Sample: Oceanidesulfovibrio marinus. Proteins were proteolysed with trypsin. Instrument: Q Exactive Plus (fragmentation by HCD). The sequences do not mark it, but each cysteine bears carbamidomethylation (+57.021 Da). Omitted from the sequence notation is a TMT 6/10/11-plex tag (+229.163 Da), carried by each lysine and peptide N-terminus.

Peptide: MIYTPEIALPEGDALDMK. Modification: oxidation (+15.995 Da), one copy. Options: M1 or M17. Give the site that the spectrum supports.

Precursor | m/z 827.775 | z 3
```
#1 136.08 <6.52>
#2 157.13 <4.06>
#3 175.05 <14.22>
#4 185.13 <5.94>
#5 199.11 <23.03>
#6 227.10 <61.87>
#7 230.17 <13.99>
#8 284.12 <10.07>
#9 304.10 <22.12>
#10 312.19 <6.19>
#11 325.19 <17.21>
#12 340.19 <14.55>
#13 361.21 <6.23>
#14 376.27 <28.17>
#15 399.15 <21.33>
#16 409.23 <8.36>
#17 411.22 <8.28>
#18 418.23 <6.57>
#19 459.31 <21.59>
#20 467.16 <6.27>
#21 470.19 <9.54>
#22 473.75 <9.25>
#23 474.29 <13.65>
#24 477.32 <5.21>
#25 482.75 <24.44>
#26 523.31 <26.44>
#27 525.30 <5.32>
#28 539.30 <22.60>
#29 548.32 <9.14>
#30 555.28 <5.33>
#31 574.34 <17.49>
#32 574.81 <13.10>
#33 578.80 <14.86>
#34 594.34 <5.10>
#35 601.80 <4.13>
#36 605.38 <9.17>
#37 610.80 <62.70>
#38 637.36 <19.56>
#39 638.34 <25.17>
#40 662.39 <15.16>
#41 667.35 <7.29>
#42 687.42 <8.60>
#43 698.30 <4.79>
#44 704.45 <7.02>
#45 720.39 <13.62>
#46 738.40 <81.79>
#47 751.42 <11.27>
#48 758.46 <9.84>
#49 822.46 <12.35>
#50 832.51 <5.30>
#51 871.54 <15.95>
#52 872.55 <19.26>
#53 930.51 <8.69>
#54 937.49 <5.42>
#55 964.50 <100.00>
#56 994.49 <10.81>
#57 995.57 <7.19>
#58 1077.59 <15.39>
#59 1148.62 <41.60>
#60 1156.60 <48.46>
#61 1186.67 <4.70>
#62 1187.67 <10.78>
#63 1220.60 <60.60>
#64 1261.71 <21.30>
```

When tested against y9++ at 610.80, b4 at 738.40 and b6 at 964.50, the placement at M17 holds and the placement at M1 does not. The modification sits at M17, so the peptide is MIYTPEIALPEGDALDM[+15.9949]K.

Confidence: 0.99
Peak annotations:
mz,ion
136.08,immonium Y
157.13,IA-CO internal
185.13,IA internal
199.11,TP internal
227.10,PE internal
230.17,cleaved tag
284.12,PEG internal
340.19,PEI internal
361.21,b1
376.27,y1
399.15,PEGD internal
411.22,PEIA internal
459.31,y2-CH4SO
470.19,PEGDA internal
474.29,b2
523.31,y2
574.34,y3-CH4SO
578.80,y9-CH4SO++
601.80,y9-H2O++
610.80,y9++
637.36,b3
638.34,y3
667.35,y10++
687.42,y4-CH4SO
720.39,b4-H2O
738.40,b4
751.42,y4
758.46,y5-CH4SO
822.46,y5
930.51,y7-CH4SO
937.49,y6
964.50,b6
1077.59,b7
1148.62,b8
1156.60,y9-CH4SO
1220.60,y9
1261.71,b9